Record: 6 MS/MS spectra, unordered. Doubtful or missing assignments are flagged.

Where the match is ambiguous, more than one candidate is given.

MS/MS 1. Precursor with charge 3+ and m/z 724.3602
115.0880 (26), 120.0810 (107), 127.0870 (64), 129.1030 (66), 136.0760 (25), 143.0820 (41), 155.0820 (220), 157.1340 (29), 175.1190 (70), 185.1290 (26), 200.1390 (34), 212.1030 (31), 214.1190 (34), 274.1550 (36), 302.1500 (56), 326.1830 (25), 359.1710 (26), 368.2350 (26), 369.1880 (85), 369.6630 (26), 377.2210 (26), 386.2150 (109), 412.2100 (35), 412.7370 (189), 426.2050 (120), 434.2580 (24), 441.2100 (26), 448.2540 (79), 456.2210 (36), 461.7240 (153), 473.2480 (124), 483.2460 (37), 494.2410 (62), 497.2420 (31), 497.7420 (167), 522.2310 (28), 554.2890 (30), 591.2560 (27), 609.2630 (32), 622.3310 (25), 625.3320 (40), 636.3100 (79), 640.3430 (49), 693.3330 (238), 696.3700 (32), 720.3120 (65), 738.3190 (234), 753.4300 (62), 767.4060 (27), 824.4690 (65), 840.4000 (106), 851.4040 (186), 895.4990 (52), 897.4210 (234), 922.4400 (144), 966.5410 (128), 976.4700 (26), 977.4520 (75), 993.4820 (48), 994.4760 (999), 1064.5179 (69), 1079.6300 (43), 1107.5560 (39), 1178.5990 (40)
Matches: {"KAS[+79.9663]VGGSAIAAALPGFGYSPNR": 0.90, "KASVGGS[+79.9663]AIAAALPGFGYSPNR": 0.10}
PTMs: phosphorylation on S3
Calculated mass: 2170.0572 Da
Stretches of unproven order: K1-A2, S3-A8, P20-N21
Assigned peaks (top candidate):
994.4760 y9
693.3330 y6
738.3190 b8
897.4210 y8
155.0820 int(PG)
412.7370 b10-H3PO4++
851.4040 b9
497.7420 y9++
461.7240 b10++
922.4400 b10
966.5410 b12-H3PO4
473.2480 y4
426.2050 b9++
386.2150 y3
120.0810 immonium F
840.4000 y7
369.1880 y3-NH3
636.3100 y5
448.2540 b11-H3PO4++
977.4520 y9-NH3
175.1190 y1
1064.5179 b12
720.3120 b8-H2O
824.4690 b10-H3PO4
127.0870 int(PG-CO)
753.4300 b9-H3PO4
302.1500 int(PGF)
895.4990 b11-H3PO4
640.3430 b8-H3PO4
993.4820 b11
1079.6300 b13-H3PO4
143.0820 int(AA)
1178.5990 y11
1107.5560 y10
456.2210 y4-NH3
214.1190 int(VGG)
200.1390 b2
609.2630 int(PGFGYS)
497.2420 b11++
212.1030 int(PN)
554.2890 y10++
157.1340 int(AI-CO)
377.2210 b9-H3PO4++
185.1290 int(AI)
115.0880 int(AA-CO)
359.1710 int(PGFG)
369.6630 b8++
976.4700 y9-H2O
136.0760 immonium Y

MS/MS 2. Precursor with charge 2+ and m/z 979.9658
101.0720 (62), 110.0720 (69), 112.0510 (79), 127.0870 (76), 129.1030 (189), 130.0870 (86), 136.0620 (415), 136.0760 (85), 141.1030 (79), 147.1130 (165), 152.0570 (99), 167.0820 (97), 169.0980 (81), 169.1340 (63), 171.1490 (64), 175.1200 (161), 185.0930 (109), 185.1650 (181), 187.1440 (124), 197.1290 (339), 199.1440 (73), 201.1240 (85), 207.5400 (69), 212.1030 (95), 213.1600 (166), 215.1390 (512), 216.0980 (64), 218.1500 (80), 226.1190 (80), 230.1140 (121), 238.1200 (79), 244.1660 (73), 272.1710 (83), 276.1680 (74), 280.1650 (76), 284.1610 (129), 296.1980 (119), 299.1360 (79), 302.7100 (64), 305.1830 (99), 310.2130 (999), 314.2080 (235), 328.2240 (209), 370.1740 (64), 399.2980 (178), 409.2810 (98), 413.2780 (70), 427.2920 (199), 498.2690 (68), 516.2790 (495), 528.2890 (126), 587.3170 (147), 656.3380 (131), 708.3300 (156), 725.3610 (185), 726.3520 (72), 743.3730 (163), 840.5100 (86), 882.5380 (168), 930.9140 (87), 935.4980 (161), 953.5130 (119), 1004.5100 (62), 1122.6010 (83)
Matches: {"LTLVVTNS[+79.9663]PLSS[+79.9663]APNSAK": 0.80, "LTLVVT[+79.9663]NSPLSS[+79.9663]APNSAK": 0.10, "LTLVVTNS[+79.9663]PLS[+79.9663]SAPNSAK": 0.05}
Assigned peaks (top candidate):
310.2130 b3-H2O
215.1390 b2
516.2790 y5
197.1290 b2-H2O
314.2080 int(TLV)
328.2240 b3
427.2920 b4
129.1030 y1-H2O
185.1650 int(LV-CO)
399.2980 a4
213.1600 int(LV)
147.1130 y1
743.3730 y8-H3PO4
587.3170 y6
656.3380 y7-H3PO4
187.1440 a2
953.5130 y10-H3PO4
296.1980 int(TLV-H2O)
305.1830 y3
409.2810 b4-H2O
212.1030 int(PN)
130.0870 y1-NH3
201.1240 y2-NH3
169.0980 int(AP)
218.1500 y2
141.1030 int(AP-CO)
299.1360 int(PNS)
199.1440 int(VV)
413.2780 int(TLVV)
498.2690 y5-H2O
171.1490 int(VV-CO)
216.0980 int(TN)
370.1740 int(APNS)

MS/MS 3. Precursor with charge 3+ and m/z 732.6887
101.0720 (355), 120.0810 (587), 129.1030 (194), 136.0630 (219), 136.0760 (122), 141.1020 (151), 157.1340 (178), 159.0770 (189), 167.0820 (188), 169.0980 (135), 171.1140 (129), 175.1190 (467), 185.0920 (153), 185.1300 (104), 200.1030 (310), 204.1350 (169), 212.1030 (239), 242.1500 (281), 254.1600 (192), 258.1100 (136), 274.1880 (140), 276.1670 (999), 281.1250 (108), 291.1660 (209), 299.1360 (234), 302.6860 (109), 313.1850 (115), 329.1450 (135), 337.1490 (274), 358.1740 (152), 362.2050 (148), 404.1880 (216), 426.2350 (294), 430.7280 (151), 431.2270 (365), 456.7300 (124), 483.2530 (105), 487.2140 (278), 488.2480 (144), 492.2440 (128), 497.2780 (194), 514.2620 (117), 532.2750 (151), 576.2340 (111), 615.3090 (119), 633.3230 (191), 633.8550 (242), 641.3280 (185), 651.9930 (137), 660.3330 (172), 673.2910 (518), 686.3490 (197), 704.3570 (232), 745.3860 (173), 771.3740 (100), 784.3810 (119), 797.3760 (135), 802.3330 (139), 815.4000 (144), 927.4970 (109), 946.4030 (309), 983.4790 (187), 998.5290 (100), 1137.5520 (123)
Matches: {"ASAQEPSIQAVALQATTS[+79.9663]ASGK": 0.85, "ASAQEPSIQAVALQATT[+79.9663]SASGK": 0.10}
PTMs: phosphorylation on S18
Calculated mass: 2195.0471 Da
Stretches of unproven order: A1-S2, A3-Q4, P6-I8, Q9-A10, V11-Q14, A15-S18, G21-K22
Assigned peaks (top candidate):
431.2270 y5-H3PO4
101.0720 immonium Q
426.2350 int(PSIQ)
242.1500 int(AVA)
487.2140 b5
212.1030 b3-H2O
704.3570 y8-H3PO4
291.1660 y3
129.1030 y1-H2O
633.3230 y7-H3PO4
159.0770 b2
983.4790 b10
204.1350 y2
358.1740 b4
532.2750 y6-H3PO4
362.2050 y4
802.3330 y8
329.1450 int(AQE)
784.3810 b8
313.1850 int(IQA)

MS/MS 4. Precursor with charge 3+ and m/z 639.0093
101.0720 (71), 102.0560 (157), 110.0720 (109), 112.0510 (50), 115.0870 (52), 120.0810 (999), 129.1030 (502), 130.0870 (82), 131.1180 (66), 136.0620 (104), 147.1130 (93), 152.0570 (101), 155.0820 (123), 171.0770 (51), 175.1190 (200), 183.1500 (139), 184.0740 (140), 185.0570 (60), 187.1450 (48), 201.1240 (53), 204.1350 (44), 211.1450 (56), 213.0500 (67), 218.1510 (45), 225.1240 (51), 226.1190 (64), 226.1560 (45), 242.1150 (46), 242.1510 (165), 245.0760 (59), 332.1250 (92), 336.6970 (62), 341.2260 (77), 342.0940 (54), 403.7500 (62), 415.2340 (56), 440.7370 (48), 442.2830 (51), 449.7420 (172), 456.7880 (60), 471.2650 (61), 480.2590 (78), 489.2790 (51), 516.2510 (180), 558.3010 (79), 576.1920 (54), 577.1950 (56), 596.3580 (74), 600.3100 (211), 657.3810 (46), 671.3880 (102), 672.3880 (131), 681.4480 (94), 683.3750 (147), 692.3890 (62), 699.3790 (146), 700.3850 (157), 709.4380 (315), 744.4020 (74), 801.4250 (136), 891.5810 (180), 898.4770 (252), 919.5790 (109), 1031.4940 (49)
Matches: {"LARPTGLPLPGSVS[+79.9663]AGVSR": 0.85, "LARPTGLPLPGSVSAGVS[+79.9663]R": 0.10}
PTMs: phosphorylation on S14
Calculated mass: 1914.0088 Da
Stretches of unproven order: L1-R3, P4-G6, P10-S14, A15-S18
Assigned peaks (top candidate):
709.4380 b7
898.4770 y10-H3PO4
175.1190 y1
891.5810 a9
449.7420 y10-H3PO4++
801.4250 y9-H3PO4
919.5790 b9
681.4480 a7
558.3010 y6-H3PO4
341.2260 b3
596.3580 b6
744.4020 y8-H3PO4
403.7500 b8++
471.2650 y5-H2O
489.2790 y5
242.1150 int(PGS)
657.3810 y7-H3PO4

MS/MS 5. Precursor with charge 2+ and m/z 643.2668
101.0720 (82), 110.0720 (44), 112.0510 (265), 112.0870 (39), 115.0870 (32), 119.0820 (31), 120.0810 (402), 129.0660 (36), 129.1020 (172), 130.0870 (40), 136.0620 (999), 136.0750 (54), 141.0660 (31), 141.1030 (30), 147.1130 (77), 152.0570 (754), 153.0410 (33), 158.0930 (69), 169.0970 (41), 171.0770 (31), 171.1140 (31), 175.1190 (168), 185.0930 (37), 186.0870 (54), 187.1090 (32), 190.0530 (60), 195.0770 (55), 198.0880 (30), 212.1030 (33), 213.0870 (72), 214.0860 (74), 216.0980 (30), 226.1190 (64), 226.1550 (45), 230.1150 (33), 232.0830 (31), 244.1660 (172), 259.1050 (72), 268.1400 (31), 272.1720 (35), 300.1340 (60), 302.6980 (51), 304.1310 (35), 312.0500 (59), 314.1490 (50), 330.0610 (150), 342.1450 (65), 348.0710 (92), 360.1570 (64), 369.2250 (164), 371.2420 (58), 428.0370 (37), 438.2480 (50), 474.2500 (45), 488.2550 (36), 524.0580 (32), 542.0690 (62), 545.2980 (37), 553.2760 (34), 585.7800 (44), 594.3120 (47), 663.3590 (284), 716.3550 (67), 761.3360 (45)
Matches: {"ETFM[+15.9949]PQS[+79.9663]PPR": 0.99}
PTMs: oxidation on M4 and phosphorylation on S7
Calculated mass: 1284.5210 Da
Stretches of unproven order: E1-M4, P5-S7
Assigned peaks:
120.0810 immonium F
663.3590 y6-H3PO4
175.1190 y1
369.2250 y3
101.0720 immonium Q
213.0870 b2-H2O
158.0930 y1-NH3
360.1570 b3-H2O
438.2480 y4-H3PO4
761.3360 y6
112.0870 immonium R-NH3
272.1720 y2

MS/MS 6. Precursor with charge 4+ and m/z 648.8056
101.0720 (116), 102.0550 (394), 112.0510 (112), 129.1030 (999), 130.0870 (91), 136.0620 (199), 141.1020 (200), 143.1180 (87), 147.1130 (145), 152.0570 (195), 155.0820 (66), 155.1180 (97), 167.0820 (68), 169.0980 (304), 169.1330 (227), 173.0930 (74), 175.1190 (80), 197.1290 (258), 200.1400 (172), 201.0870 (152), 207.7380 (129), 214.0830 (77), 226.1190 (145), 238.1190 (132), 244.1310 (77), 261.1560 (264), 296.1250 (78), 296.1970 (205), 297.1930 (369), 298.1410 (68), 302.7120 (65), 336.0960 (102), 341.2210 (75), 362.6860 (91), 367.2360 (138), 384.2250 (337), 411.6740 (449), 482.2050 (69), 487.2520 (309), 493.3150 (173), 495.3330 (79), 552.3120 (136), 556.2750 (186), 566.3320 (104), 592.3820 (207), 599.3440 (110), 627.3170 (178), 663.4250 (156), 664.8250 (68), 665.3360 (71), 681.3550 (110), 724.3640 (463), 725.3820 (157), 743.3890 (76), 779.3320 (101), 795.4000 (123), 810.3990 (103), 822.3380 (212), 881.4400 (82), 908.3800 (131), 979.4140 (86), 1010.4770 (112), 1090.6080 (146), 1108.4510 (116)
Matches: {"KTAT[+79.9663]PAEEAEPAKPVVAPAS[+79.9663]PENK": 0.80, "KT[+79.9663]ATPAEEAEPAKPVVAPAS[+79.9663]PENK": 0.15}
Assigned peaks (top candidate):
129.1030 y1-H2O
724.3640 y7-H3PO4
411.6740 y7++
102.0550 immonium E
297.1930 int(PAK)
384.2250 b4-H3PO4
487.2520 y4
261.1560 y2
822.3380 y7
592.3820 int(PAKPVV)
296.1970 int(PVV)
556.2750 y5-H3PO4
627.3170 y6-H3PO4
493.3150 int(PAKPV)
1090.6080 y11-H3PO4
147.1130 y1
367.2360 int(PVVA)
552.3120 b6-H3PO4
908.3800 b8
795.4000 y8-H3PO4
1108.4510 b10
1010.4770 b10-H3PO4
681.3550 b7-H3PO4
810.3990 b8-H3PO4
336.0960 int(PAS[+79.9663])
779.3320 b7
130.0870 y1-NH3
362.6860 y7-H3PO4++
979.4140 b9
881.4400 b9-H3PO4
244.1310 y4++
482.2050 b4
298.1410 int(PAE)

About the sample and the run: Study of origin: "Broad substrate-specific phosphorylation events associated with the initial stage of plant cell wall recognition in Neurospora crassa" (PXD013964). The material is from Neurospora crassa. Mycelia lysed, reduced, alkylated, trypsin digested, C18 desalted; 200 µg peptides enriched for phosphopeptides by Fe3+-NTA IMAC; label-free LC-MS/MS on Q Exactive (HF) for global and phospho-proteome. The proteins underwent trypsin digestion.